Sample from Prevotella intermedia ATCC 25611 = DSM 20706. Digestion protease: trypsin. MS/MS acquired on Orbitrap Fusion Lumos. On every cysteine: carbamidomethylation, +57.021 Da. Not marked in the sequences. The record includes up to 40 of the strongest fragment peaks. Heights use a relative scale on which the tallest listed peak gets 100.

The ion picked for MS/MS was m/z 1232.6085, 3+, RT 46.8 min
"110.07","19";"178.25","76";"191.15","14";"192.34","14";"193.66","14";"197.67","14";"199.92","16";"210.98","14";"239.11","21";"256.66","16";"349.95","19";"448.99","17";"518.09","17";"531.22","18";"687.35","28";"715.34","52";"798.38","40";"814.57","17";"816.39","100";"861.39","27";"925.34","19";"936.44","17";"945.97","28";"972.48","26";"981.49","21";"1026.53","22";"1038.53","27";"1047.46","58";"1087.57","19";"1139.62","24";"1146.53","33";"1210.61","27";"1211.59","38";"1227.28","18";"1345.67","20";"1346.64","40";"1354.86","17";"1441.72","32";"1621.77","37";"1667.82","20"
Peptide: LATEYHTPILPVDSEHSAIFQSLVGEDNNEIEK - 90%
Chemical formula: C163H251N41O57; Mass error: +0.9 ppm; Backbone bonds with an ion: 11 of 32; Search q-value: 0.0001; Protein match: 1-deoxy-D-xylulose 5-phosphate reductoisomerase (dxr, A0A2G8IAV9); Protein's organism: Prevotella intermedia; Order not shown by the fragments: L1-H6, P8-I9, P11-S17, F20-Q21, S22-L23, G25-E26, D27-K33
Ion assignments:
861.39	y7
1047.46	y9
1146.53	y10
1346.64	y12
1621.77	y14
715.34	b6
816.39	b7
1026.53	b9
1139.62	b10
945.97	b17 2+
981.49	b18 2+
798.38	b7-H2O
972.48	b18-H2O 2+
1210.61	b22-NH3 2+
687.35	a6
239.11	int(HT)
531.22	int(TEYH)
110.07	Imm-H